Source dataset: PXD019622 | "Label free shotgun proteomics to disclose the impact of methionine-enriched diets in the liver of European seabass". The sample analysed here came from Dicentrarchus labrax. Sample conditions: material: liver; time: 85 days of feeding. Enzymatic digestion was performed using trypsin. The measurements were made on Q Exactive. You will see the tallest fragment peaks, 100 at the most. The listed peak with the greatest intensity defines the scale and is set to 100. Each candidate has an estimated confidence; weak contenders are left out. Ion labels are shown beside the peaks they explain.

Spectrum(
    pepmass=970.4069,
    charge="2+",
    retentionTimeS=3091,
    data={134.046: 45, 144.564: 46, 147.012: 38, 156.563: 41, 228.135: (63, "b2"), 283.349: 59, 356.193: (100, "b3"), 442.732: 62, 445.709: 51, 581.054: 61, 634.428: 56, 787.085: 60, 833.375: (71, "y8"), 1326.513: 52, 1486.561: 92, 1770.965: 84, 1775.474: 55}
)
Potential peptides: {"LNQVC(+57.02)FDDDGSSSPQDR": "60%", "other": "40%"}
Measured neutral mass: 1938.799 Da